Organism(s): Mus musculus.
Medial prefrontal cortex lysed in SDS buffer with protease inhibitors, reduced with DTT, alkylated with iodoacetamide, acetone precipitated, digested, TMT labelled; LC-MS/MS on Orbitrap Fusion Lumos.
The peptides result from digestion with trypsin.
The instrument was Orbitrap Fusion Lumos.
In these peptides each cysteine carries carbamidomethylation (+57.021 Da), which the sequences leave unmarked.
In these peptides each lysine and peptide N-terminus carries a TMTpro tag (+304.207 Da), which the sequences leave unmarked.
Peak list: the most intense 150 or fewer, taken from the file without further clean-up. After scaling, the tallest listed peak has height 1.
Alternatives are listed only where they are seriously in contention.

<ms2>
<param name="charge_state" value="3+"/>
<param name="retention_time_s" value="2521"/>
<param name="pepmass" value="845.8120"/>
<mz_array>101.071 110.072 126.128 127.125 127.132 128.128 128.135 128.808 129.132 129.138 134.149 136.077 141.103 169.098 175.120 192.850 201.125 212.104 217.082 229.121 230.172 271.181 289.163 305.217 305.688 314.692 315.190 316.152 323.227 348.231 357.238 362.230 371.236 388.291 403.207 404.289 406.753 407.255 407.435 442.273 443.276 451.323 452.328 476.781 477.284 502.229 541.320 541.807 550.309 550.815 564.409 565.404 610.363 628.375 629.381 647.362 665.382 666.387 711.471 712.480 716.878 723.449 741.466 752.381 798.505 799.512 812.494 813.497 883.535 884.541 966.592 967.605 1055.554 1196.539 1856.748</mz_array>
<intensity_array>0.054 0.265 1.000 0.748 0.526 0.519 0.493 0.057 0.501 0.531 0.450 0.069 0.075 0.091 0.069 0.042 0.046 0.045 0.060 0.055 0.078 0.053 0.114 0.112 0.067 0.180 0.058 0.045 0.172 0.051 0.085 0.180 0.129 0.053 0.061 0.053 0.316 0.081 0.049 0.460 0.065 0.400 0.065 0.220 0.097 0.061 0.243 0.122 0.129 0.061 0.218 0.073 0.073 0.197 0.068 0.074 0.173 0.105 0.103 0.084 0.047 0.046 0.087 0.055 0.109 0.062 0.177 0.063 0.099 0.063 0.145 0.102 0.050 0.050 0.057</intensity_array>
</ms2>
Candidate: HVSIAASEVEQNPASFLK [firm]
PTMs: only the fixed ones
Calculated mass: 2534.3990 Da
Mass error: +6.0 ppm
Intensity explained: 81%
Bonds covered: 11 of 17
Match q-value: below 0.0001
Source protein: Metabotropic glycine receptor (Gpr158, Q8C419)
Residues: 1022-1039
Precursor neutral mass: 2534.414 Da
Ion assignments: 451.323 is y1 +K; 564.409 is y2 +L; 711.471 is y3 +F; 798.505 is y4 +S; 966.592 is y6 +PA; 442.273 is b1 +H; 628.375 is b3 +VS; 314.692 is b3²⁺; 741.466 is b4 +I; 371.236 is b4²⁺; 812.494 is b5 +A; 406.753 is b5²⁺; 883.535 is b6 +A; 550.309 is b8²⁺ +SE; 610.363 is b3-H2O; 305.688 is b3-H2O²⁺; 723.449 is b4-H2O; 362.230 is b4-H2O²⁺; 476.781 is b7-H2O²⁺; 141.103 is internal PA-CO; 169.098 is internal PA; 201.125 is internal SI; 212.104 is internal NP; 217.082 is internal SE; 229.121 is internal EV; 316.152 is internal SEV; 101.071 is imm. Q; 110.072 is imm. H; 305.217 is whole tag; 126.128 is tag reporter; 127.125 is tag reporter; 127.132 is tag reporter; 128.128 is tag reporter; 128.135 is tag reporter; 129.132 is tag reporter; 129.138 is tag reporter; 134.149 is tag reporter; 407.255 is b5²⁺ iso1; 443.276 is b1 iso1; 452.328 is y1 iso1; 477.284 is b7-H2O²⁺ iso1; 550.815 is b8²⁺ iso1; 629.381 is b3 iso1; 712.480 is y3 iso1; 799.512 is y4 iso1; 813.497 is b5 iso1; 884.541 is b6 iso1